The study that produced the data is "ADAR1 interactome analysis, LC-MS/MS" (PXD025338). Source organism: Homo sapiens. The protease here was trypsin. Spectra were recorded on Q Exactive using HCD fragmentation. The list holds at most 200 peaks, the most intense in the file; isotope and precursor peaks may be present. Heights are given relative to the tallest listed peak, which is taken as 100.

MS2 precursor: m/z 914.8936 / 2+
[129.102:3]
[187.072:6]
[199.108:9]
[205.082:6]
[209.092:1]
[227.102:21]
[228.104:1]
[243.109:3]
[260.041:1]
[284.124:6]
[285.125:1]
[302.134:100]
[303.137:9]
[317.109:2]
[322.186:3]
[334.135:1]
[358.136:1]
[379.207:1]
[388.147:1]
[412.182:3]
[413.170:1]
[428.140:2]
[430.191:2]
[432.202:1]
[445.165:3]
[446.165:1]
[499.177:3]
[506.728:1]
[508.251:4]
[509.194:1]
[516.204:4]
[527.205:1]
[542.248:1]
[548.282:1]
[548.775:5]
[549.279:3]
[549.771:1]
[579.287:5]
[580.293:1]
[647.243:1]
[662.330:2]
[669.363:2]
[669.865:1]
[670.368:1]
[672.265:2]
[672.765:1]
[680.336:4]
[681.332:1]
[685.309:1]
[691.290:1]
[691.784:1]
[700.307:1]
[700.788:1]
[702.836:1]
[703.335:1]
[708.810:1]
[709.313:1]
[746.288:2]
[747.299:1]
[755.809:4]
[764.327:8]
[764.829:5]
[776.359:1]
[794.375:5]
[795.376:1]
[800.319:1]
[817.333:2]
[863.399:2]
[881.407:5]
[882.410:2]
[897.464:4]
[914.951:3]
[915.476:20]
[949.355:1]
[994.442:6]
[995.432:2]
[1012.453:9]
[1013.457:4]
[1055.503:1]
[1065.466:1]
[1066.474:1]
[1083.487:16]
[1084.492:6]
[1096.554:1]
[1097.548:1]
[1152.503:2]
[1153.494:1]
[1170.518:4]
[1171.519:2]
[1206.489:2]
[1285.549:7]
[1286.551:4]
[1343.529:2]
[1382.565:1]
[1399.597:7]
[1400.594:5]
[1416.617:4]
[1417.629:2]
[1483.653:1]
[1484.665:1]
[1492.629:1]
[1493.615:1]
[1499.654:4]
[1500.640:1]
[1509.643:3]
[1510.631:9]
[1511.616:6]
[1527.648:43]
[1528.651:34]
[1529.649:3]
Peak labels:
187.072 y2-H2O+
199.108 int PE-CO
205.082 y2+
209.092 int PE-H2O
227.102 int PE
228.104 int PE isotope
243.109 int NQ
284.124 y3-H2O+
285.125 y3-H2O+ isotope
302.134 y3+
303.137 y3+ isotope
317.109 int SDN
322.186 b3+
358.136 int DNQ
379.207 b4+
388.147 int ASDN
412.182 y4-H2O+
413.170 y4-NH3+
430.191 y4+
432.202 b9-H2O++
445.165 int SDNQ
446.165 int SDNQ isotope
506.728 b10++
508.251 b5+
527.205 y5-NH3+
542.248 b11++
579.287 b6+
580.293 b6+ isotope
662.330 b7-H2O+
680.336 b7+
691.290 b14-H2O++
746.288 y7+
755.809 b15-NH3++
764.327 b15++
764.829 b15++ isotope
776.359 b8-H2O+
794.375 b8+
795.376 b8+ isotope
817.333 y8+
863.399 b9-H2O+
881.407 b9+
882.410 b9+ isotope
994.442 b10-H2O+
995.432 b10-NH3+
1012.453 b10+
1013.457 b10+ isotope
1065.466 b11-H2O+
1066.474 b11-H2O+ isotope
1083.487 b11+
1084.492 b11+ isotope
1152.503 b12-H2O+
1170.518 b12+
1171.519 b12+ isotope
1285.549 b13+
1286.551 b13+ isotope
1382.565 b14-NH3+
1399.597 b14+
1400.594 b14+ isotope
1499.654 a15+
1509.643 b15-H2O+
1510.631 b15-NH3+
1527.648 b15+
1528.651 b15+ isotope
1529.649 b15+ 2nd isotope
Putative peptide: ALHGEATNSMASDNQPEG (secure, 99%)
Formula: C72H113N23O31S | Precursor error: +1.8 ppm | Cleavages seen: 14 of 17 | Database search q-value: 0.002 | Peptide ends: one end was not made by the enzyme | Residues the ladder does not order: A1-H3, E17-G18